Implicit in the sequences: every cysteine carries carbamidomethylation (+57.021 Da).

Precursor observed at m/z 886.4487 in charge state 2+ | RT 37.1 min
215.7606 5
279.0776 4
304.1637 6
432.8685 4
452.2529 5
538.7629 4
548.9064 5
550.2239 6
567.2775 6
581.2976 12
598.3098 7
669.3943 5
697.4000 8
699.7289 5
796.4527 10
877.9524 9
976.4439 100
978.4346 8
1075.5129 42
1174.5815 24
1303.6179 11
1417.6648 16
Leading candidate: IGLANEVVPSQ(deam)LMDER (85%)
PTMs: deamidation on Q11 | Theoretical neutral mass: 1770.8822 Da | Error: +0.4 ppm | Matched intensity: 87% | Bonds covered: 7 of 15 | From protein: Putative polyketide biosynthesis enoyl-CoA hydratase PksH (pksH, A0A0D8FW65) | Organism: Ferrimicrobium acidiphilum | Neutral mass: 1770.883 Da
Fragment ions: y2 (304.1637), b5-NH3 (452.2529), y4 (550.2239), b6-NH3 (581.2976), b6 (598.3098), a7 (669.3943), b7 (697.4000), b8 (796.4527), prec-NH3++ (877.9524), y8 (976.4439), y9 (1075.5129), y10 (1174.5815), y11 (1303.6179), y12 (1417.6648)

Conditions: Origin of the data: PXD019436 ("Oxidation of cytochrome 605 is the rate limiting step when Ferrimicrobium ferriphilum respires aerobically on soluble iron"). Taxon: Ferrimicrobium acidiphilum DSM 19497. The sample: strain: DSM 19497; material: cells. The digest was prepared with trypsin. Instrument and fragmentation method: Orbitrap Fusion, HCD.